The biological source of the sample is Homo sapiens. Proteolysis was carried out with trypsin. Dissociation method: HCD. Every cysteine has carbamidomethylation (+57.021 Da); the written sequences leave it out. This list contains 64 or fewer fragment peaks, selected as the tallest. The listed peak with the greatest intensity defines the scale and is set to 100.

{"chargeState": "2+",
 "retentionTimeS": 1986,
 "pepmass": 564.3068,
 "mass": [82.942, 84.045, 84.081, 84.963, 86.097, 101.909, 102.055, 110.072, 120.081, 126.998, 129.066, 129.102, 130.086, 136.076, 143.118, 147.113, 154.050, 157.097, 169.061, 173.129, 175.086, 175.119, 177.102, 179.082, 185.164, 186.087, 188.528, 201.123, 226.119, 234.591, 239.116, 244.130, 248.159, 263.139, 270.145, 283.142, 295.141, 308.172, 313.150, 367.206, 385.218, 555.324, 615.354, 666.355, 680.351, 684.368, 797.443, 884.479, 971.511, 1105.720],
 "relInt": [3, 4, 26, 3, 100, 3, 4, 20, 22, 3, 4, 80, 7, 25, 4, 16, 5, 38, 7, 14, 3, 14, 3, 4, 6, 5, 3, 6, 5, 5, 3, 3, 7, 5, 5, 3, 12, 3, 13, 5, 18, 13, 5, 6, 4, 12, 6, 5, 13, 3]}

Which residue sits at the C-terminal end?
Lysine (K).

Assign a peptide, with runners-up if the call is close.
[Carbamyl]-LSSLEGLHTK
Match confidence: 99%
Next best: n/a

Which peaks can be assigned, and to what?
147.113 [y1 +K], 248.159 [y2 +T], 385.218 [y3 +H], 555.324 [y5 +GL], 684.368 [y6 +E], 797.443 [y7 +L], 884.479 [y8 +S], 971.511 [y9 +S], 157.097 [b1 +[Carbamyl]-L], 244.130 [b2 +S], 130.086 [y1-NH3], 367.206 [y3-H2O], 666.355 [y6-H2O], 226.119 [b2-H2O], 313.150 [b3-H2O], 129.102 [a1], 173.129 [SL-CO internal], 201.123 [SL internal], 308.172 [GLH internal], 84.045 [E-H2O immonium], 84.081 [K-NH3 immonium], 86.097 [L/I immonium], 102.055 [E immonium], 110.072 [H immonium]